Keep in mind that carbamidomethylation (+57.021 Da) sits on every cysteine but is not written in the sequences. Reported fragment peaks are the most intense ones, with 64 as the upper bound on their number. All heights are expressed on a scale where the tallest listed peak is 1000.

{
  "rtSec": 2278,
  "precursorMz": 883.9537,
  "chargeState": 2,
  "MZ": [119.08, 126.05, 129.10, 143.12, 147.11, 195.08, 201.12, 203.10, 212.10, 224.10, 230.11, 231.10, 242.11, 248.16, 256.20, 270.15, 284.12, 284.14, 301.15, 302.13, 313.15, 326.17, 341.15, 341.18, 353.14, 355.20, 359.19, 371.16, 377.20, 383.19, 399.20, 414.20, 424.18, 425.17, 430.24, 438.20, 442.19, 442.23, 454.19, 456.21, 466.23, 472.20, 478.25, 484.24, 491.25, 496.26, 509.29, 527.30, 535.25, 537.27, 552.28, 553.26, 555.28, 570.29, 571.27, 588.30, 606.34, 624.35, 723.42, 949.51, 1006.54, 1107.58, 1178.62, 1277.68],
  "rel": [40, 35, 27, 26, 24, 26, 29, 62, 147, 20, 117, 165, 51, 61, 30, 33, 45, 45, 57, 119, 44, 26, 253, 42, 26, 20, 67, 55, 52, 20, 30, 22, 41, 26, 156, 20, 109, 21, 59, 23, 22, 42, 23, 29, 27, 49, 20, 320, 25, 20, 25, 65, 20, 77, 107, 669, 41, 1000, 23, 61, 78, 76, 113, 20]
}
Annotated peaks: {"y1-18": 129.10, "y1": 147.11, "int(TV)": 201.12, "a2": 203.10, "int(ATG-18)": 212.10, "int(ATG)": 230.11, "b2": 231.10, "b3-18": 284.12, "int(PW)": 284.14, "b3": 302.13, "int(PEV)": 326.17, "int(ASTV)": 359.19, "b4-18": 371.16, "int(GPEV)": 383.19, "y3": 430.24, "b5-18": 472.20, "int(PPPW)": 478.25, "y4": 527.30, "b6-18": 571.27, "y5": 624.35, "y6": 723.42, "y8": 949.51, "y9": 1006.54, "y10": 1107.58, "y11": 1178.62, "y12": 1277.68}
Best candidate: TQ[Deamidated]ASTVATGPEVPPPWK
Est. probability: 99%
Other candidates: n/a
Mods: deamidation on Q2 | Chemical formula: C80H123N19O26 | Monoisotopic mass: 1765.8887 Da | Explained intensity: 57% | Source protein: Titin (TTN, Q8WZ42) | Position in protein: 330-346 | Protein's organism: Homo sapiens | Neutral mass: 1765.893 Da

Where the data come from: The biological material was derived from Homo sapiens. Conditions of this sample: clinical group: histologically normal; time: adult; material: heart; extract: basic reversed-phase peptide fractionation; method: basic reversed-phase fractionation, LTQ Orbitrap Velos; fraction: 05. The proteins underwent trypsin digestion. Fragmentation was carried out by HCD.